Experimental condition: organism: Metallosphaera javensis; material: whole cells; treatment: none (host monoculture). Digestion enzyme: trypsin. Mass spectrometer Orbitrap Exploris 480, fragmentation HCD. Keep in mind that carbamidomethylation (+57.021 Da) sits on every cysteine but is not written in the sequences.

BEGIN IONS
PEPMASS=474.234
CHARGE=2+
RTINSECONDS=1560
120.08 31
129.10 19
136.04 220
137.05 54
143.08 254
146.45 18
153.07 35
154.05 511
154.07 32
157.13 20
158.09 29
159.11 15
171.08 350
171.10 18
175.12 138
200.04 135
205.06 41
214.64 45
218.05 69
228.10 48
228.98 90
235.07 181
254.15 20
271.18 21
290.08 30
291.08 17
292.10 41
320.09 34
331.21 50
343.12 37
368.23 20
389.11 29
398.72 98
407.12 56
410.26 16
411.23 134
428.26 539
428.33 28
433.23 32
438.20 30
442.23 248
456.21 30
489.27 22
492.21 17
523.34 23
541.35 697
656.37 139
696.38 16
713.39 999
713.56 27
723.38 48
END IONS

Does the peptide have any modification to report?
Yes. On the peptide: oxidation on M2.

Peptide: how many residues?
It contains 9 residues.

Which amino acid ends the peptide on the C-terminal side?
R, that is, arginine.

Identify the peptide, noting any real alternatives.
* SM[+15.9949]GDLPGVR, probability 99%

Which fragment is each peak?
175.12	y1
331.21	y3
428.26	y4
214.64	y4(2+)
541.35	y5
271.18	y5(2+)
656.37	y6
713.39	y7
235.07	b2
292.10	b3
407.12	b4
158.09	y1-17
411.23	y4-17
171.08	b2-64
228.10	b3-64
343.12	b4-64
389.11	b4-18
456.21	b5-64
442.23	prec-64(2+)
205.06	internal-M[+15.9949]G
254.15	internal-PGV
320.09	internal-M[+15.9949]GD

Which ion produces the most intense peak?
Ion: y7. m/z: 713.39. Corresponds to the last 7 residues (GDLPGVR), charge 1+.

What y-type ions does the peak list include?
y1, y3, y4, y5, y6 and y7.

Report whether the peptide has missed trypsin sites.
No missed cleavages.

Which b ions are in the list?
b2, b3 and b4.